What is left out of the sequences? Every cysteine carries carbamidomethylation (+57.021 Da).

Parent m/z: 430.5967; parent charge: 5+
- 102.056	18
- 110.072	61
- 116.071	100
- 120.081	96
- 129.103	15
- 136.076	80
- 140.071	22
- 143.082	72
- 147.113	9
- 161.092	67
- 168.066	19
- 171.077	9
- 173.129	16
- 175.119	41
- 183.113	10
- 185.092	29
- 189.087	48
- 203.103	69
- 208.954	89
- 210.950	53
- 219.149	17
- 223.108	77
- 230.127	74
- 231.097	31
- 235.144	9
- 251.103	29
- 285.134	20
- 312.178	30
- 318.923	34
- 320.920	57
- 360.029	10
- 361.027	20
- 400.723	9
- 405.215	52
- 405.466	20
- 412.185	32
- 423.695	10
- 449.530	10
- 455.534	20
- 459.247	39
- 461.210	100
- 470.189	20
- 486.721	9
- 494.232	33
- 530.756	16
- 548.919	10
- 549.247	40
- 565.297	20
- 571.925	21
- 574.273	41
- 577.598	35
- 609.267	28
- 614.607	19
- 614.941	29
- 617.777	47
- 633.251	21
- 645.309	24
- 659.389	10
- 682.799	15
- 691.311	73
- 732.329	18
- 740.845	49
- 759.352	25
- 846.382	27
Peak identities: 175.12 = y1 +R | 312.18 = y2 +H | 459.25 = y3 +F | 230.13 = y3²⁺ | 574.27 = y4 +D | 645.31 = y5 +A | 759.35 = y6 +N | 846.38 = y7 +S | 423.70 = y7²⁺ | 549.25 = y9²⁺ +NH | 617.78 = y10²⁺ +H | 412.19 = y10³⁺ | 691.31 = y11²⁺ +F | 461.21 = y11³⁺ | 740.85 = y12²⁺ +V | 494.23 = y12³⁺ | 577.60 = y14³⁺ +SY | 189.09 = b2 +ST | 609.27 = y10-NH3²⁺ | 682.80 = y11-NH3²⁺ | 732.33 = y12-NH3²⁺ | 171.08 = b2-H2O | 161.09 = a2 | 185.09 = internal TT-H2O | 203.10 = internal TT | 223.11 = internal SY-CO | 231.10 = internal TE | 251.10 = internal SY | 285.13 = internal FH | 102.06 = imm. E | 110.07 = imm. H | 120.08 = imm. F | 136.08 = imm. Y
Putative IDs:
1) STTESYVFHNHSNADFHR (prob. 0.99)
Mods: none | Precursor error: +2.9 ppm | Bonds covered: 13 of 17 | Taxon: Homo sapiens | Observed mass: 2147.947 Da

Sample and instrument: Derived from Homo sapiens. Sample details: strain: U2OS; material: cells; method: Q Exactive HF; fraction: F3. Proteins were cut into peptides with trypsin. Fragment ions were generated by HCD.